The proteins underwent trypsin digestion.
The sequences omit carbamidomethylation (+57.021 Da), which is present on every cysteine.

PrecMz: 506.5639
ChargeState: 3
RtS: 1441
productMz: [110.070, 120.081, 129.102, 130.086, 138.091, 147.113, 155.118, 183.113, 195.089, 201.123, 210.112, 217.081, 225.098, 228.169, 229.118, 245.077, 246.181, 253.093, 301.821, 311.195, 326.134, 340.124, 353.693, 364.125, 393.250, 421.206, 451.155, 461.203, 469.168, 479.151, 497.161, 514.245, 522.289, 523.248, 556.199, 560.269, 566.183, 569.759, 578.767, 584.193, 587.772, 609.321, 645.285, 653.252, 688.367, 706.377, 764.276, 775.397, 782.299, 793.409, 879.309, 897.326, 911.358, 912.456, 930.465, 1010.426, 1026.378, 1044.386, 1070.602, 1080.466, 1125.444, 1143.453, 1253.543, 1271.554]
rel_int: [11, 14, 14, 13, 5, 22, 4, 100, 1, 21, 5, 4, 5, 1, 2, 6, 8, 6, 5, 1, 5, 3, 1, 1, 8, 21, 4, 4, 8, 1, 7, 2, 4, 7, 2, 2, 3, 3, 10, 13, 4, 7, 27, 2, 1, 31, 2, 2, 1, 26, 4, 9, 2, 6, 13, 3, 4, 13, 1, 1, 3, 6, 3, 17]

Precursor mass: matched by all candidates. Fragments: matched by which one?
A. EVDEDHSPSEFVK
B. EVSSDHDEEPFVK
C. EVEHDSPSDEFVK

EVDEDHSPSEFVK (A). Matched b and y ions: 14 for A, 6 for B and 7 for C.

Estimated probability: 99%
Annotation: 147.113: y1+ | 246.181: y2+ | 393.250: y3+ | 522.289: y4+ | 609.321: y5+ | 706.377: y6+ | 353.693: y6++ | 793.409: y7+ | 930.465: y8+ | 523.248: y9++ | 587.772: y10++ | 645.285: y11++ | 229.118: b2+ | 1125.444: b10+ | 129.102: y1-H2O+ | 130.086: y1-NH3+ | 228.169: y2-H2O+ | 688.367: y6-H2O+ | 775.397: y7-H2O+ | 912.456: y8-H2O+ | 514.245: y9-H2O++ | 578.767: y10-H2O++ | 1271.554: y11-H2O+ | 326.134: b3-H2O+ | 201.123: a2+ | 217.081: int. SE | 225.098: int. HS | 245.077: int. DE | 253.093: int. DH | 340.124: int. DHS | 461.203: int. PSEF | 469.168: int. EDHS | 497.161: int. DEDH | 560.269: int. PSEFV | 110.070: immonium H | 120.081: immonium F